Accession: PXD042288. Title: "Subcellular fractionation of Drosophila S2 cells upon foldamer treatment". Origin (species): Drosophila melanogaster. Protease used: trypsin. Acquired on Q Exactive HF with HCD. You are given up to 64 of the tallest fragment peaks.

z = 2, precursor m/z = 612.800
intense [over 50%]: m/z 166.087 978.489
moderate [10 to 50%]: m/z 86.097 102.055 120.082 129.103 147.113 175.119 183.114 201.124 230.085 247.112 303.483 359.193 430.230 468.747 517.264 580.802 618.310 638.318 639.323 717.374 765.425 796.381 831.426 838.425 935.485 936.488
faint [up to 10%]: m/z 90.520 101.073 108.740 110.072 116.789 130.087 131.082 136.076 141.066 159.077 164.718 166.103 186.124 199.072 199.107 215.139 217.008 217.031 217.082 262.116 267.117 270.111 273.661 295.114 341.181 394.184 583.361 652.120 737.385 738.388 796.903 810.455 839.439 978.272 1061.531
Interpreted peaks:
120.08 imm. F
129.10 y1-18
130.09 y1-17
147.11 y1
183.11 b2-64
247.11 b2
341.18 y3-18
359.19 y3
394.18 b3
430.23 y4
517.26 y5
580.80 p-64^2
618.31 y6
717.37 y7
831.43 y8
978.49 y9
1061.53 y10-64
ID: VM[Oxidation]FNVTSAPDK, 99%
Modified residues: oxidation on M2; Chemical formula: C53H85N13O18S; Monoisotopic mass: 1223.5856 Da; Share of listed intensity explained: 41%; Bonds covered: 8 of 10; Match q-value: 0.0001; From protein: Chaperone Ric-8 (ric8a, Q9W358); Residues: 235-245; Taxon: Drosophila melanogaster; Order not shown by the fragments: V1-M2, P9-D10